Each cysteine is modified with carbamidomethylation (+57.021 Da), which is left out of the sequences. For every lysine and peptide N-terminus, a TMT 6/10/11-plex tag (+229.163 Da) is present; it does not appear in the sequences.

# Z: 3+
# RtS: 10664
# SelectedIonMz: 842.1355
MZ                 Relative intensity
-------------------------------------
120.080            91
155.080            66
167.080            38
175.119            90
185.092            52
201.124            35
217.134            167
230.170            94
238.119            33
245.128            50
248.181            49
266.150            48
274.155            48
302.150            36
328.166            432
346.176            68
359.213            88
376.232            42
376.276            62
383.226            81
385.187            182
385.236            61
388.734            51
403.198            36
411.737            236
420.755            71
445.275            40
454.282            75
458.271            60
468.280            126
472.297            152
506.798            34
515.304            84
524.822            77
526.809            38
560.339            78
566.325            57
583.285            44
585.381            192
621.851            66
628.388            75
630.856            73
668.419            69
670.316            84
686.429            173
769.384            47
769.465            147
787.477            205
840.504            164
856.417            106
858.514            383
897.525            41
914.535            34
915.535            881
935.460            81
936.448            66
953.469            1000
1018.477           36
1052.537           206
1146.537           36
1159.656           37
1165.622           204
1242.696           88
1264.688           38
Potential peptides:
1) EILTTAGPFTVLVPSVSSFSSR 99%
Modifications: only the fixed ones
Precursor mass error: +2.3 ppm
Backbone bonds with an ion: 17 of 21
Stretches of unproven order: P8-F9, S18-S21
What each peak is:
120.080 immonium F
155.080 internal GP
167.080 internal PS-18
175.119 y1
185.092 internal PS
201.124 internal TV
217.134 internal PF-28
230.170 tag ion
245.128 internal PF
302.150 internal GPF
328.166 internal PFT-18
346.176 internal PFT
359.213 b1
383.226 internal VPSV
403.198 internal GPFT
454.282 b2-18
472.297 b2
583.285 y5
585.381 b3
668.419 b4-18
670.316 y6
686.429 b4
769.384 y7
769.465 b5-18
787.477 b5
840.504 b6-18
856.417 y8
858.514 b6
897.525 b7-18
915.535 b7
935.460 y9-18
936.448 y9-17
953.469 y9
1052.537 y10
1159.656 b9
1165.622 y11
1242.696 b10-18
1264.688 y12

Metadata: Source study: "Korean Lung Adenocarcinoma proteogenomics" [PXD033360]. The sample comes from Homo sapiens. Sample conditions: material: lung tissue; clinical group: never-smoker lung adenocarcinoma without EGFR or ALK alteration; extract: tryptic peptides, high-pH reversed-phase fraction, global proteome; fraction: 1. Proteolytic enzyme: trypsin. Instrument = Q Exactive; fragmentation = HCD.